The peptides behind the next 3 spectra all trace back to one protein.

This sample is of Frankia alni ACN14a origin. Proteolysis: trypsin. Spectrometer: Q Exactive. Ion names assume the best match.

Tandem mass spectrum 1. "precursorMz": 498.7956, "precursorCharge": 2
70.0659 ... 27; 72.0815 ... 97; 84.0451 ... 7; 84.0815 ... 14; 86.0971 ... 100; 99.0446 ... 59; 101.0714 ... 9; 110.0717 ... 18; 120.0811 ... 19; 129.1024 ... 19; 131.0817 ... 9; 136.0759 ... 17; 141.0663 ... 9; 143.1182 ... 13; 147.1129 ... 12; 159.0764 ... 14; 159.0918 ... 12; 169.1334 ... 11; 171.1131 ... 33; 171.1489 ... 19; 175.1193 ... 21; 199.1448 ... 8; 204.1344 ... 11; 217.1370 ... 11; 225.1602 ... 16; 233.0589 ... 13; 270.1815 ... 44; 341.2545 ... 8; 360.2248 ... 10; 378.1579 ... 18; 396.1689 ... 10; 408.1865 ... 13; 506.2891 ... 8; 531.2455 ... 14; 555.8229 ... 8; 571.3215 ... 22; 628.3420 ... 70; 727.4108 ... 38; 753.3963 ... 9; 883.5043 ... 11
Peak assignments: y1 +K at 147.1129, y2 +G at 204.1344, y4 +GV at 360.2248, y6 +PN at 571.3215, y7 +G at 628.3420, y8 +V at 727.4108, y10 +GV at 883.5043, b2 +LG at 171.1131, b3 +V at 270.1815, y1-H2O at 129.1024, a2 at 143.1182, int. VV-CO at 171.1489, int. VV at 199.1448, P immonium at 70.0659, V immonium at 72.0815, K-NH3 immonium at 84.0815, L/I immonium at 86.0971
First choice: LGVVGPNGVGK - 0.99

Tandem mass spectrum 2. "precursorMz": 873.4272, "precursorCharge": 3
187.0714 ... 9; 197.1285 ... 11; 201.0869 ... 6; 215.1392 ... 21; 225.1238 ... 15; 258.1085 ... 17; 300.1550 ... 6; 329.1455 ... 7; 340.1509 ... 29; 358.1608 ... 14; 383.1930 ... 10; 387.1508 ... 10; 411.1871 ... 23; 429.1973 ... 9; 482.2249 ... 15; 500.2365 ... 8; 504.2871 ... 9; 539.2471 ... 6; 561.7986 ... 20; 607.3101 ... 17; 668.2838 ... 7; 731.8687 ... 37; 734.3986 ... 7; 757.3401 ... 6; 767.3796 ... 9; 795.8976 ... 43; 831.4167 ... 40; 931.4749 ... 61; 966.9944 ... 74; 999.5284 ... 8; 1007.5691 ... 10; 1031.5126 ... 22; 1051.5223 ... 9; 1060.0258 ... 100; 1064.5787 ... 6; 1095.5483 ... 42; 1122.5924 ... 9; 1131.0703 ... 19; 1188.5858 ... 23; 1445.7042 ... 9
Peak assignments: y8 at 1007.5691, y8²⁺ at 504.2871, y9 +D at 1122.5924, y9²⁺ at 561.7986, y13²⁺ at 731.8687, y14²⁺ +A at 767.3796, y15²⁺ +G at 795.8976, y16²⁺ +A at 831.4167, y18²⁺ +LS at 931.4749, y19²⁺ +A at 966.9944, y20²⁺ +E at 1031.5126, y21²⁺ +G at 1060.0258, y22²⁺ +A at 1095.5483, y23²⁺ +A at 1131.0703, y24²⁺ +D at 1188.5858, b3 +ELD at 358.1608, b4 +A at 429.1973, b5 +A at 500.2365, b8 +GEA at 757.3401, y13-NH3 at 1445.7042, y21-NH3²⁺ at 1051.5223, b2-H2O at 225.1238, b3-H2O at 340.1509, b4-H2O at 411.1871, b5-H2O at 482.2249, b6-H2O at 539.2471, b7-H2O at 668.2838, a2 at 215.1392, int. DA at 187.0714, int. EA at 201.0869, int. DAA at 258.1085, int. LDA at 300.1550, int. AAGE at 329.1455
First choice: ELDAAGEALSAGAPGADDRYSIALER - 0.99

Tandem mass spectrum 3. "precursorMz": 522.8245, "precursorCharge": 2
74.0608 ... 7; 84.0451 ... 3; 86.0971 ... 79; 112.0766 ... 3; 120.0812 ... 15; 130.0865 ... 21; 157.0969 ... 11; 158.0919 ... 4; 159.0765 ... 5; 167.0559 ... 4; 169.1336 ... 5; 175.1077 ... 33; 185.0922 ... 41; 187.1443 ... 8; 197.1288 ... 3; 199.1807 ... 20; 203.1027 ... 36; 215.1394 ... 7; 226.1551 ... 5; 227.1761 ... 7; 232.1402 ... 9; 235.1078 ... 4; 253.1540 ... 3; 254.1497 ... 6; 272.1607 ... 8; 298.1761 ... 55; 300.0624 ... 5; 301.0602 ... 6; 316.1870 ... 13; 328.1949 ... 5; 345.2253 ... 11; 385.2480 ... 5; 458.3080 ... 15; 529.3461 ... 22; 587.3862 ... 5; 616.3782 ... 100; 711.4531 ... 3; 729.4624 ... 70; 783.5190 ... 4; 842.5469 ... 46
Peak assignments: y2 +GR at 232.1402, y3 +L at 345.2253, y4 +L at 458.3080, y5 +A at 529.3461, y6 +S at 616.3782, y7 +L at 729.4624, y8 +L at 842.5469, b2 +TT at 203.1027, b3 +L at 316.1870, y1-NH3 at 158.0919, y3-NH3 at 328.1949, y7-H2O at 711.4531, b2-H2O at 185.0922, b3-H2O at 298.1761, a1 at 74.0608, a2 at 175.1077, int. SA at 159.0765, int. TL-CO at 187.1443, int. TL-H2O at 197.1288, int. LL-CO at 199.1807, int. TL at 215.1394, int. LL at 227.1761, int. LSA-H2O at 254.1497, int. LSA at 272.1607, int. LLSA at 385.2480, L/I immonium at 86.0971
First choice: TTLLSALLGR - 0.99

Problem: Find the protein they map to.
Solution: ABC transporter ATP-binding protein (FRAAL4220, Q0RI10).

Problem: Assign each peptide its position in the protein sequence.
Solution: LGVVGPNGVGK (33-43), ELDAAGEALSAGAPGADDRYSIALER (101-126), TTLLSALLGR (390-399).

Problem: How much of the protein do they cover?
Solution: Residues covered: 47; residues in the protein: 547; coverage: 9%.